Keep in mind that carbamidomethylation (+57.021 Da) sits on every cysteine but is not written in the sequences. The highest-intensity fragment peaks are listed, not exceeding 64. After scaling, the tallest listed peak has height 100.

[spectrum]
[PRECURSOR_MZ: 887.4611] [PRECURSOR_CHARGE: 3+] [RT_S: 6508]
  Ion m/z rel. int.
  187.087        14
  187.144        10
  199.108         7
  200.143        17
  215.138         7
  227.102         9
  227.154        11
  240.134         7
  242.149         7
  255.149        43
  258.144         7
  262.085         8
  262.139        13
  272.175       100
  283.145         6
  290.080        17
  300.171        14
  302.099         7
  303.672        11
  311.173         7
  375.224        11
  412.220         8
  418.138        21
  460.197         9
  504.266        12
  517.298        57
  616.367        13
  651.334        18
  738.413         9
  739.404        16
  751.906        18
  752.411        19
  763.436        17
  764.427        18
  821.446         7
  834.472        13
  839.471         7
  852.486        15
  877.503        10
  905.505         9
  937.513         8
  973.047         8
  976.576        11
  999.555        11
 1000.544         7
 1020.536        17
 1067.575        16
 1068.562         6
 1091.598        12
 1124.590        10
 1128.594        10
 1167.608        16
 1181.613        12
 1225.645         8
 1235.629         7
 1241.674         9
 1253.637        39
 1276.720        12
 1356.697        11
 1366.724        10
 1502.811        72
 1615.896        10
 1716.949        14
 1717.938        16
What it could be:
1. WICEQAGVTLPEGKDVLLFELDK | 99%
Mass error: +1.8 ppm; Intensity explained: 42%; Cleavages seen: 13 of 22; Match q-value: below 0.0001; Observed mass: 2659.361 Da; Stretches of unproven order: W1-I2, E4-V8, P11-E12, G13-K14, D22-K23
Annotation: 240.134 internal-GVT-H2O | 258.144 internal-GVT | 262.139 y2 | 272.175 a2 | 300.171 b2 | 375.224 y3 | 412.220 internal-PEGK | 418.138 internal-CEQ | 460.197 b3 | 504.266 y4 | 651.334 y5 | 751.906 y13^2+ | 752.411 y13^2+ iso1 | 877.503 y7 | 976.576 y8 | 1091.598 y9 | 1276.720 y11 | 1502.811 y13 | 1615.896 y14 | 1716.949 y15 | 1717.938 y15 iso1

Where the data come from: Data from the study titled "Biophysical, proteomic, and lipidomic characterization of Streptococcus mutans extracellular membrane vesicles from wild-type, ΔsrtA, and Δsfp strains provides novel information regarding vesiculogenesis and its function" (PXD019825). The sample originates from Streptococcus mutans serotype C. The sample: material: cytoplasmic membrane; medium: Terleckyj defined medium; genotype: wild type. Enzyme: trypsin. The instrument was Q Exactive HF.